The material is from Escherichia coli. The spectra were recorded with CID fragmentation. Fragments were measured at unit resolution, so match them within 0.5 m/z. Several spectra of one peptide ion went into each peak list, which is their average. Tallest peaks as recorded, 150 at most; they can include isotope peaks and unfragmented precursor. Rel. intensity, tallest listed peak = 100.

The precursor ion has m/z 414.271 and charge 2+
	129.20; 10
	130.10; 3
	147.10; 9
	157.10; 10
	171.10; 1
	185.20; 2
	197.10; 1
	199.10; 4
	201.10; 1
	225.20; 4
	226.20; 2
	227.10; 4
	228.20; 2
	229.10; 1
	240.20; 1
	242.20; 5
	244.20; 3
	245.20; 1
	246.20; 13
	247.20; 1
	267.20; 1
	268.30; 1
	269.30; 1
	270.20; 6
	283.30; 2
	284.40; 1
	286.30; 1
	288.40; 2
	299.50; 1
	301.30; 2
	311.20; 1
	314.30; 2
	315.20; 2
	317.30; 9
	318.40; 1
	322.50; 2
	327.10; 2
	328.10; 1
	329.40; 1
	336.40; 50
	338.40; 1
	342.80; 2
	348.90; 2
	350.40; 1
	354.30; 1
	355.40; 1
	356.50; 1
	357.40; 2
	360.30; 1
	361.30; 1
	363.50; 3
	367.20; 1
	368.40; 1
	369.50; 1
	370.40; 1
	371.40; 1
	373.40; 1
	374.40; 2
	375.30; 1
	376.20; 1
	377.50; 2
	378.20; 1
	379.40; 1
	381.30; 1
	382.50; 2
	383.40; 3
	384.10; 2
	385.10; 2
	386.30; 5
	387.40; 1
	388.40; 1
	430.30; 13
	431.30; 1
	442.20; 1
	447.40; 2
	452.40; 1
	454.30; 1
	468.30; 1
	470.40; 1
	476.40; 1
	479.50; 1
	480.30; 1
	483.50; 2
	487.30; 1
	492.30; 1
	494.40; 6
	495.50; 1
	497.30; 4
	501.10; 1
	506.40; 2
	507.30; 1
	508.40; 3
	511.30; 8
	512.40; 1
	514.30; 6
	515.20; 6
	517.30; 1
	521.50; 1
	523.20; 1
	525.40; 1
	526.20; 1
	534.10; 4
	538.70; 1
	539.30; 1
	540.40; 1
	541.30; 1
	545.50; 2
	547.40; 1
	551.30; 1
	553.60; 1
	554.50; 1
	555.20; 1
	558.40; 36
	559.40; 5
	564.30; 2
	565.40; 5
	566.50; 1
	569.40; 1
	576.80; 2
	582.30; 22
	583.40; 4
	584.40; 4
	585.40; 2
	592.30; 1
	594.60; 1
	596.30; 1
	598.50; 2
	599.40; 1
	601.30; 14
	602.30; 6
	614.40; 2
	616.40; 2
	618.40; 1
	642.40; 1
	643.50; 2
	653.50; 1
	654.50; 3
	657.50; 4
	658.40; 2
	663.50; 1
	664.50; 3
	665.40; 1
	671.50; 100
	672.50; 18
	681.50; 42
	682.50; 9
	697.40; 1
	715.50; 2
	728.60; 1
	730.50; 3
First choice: GVLQLAVK
Confidence in the match: very strong, 99%
Mods: none; Calculated mass: 826.5276 Da; Protein's organism: Escherichia coli
Annotated peaks:
147.10 y(1)
246.20 y(2)
317.30 y(3)
430.30 y(4)
558.40 y(5)
671.50 y(6)
336.40 y(6) 2+
157.10 b(2)
270.20 b(3)
511.30 b(5)
582.30 b(6)
681.50 b(7)
654.50 y(6)-NH3
494.40 b(5)-NH3
565.40 b(6)-NH3
664.50 b(7)-NH3
242.20 a(3)
129.20 a(2) or y(1)-H2O
431.30 y(4) iso1
495.50 b(5)-NH3 iso1
512.40 b(5) iso1
559.40 y(5) iso1
566.50 b(6)-NH3 iso1
583.40 b(6) iso1
665.40 b(7)-NH3 iso1
672.50 y(6) iso1
682.50 b(7) iso1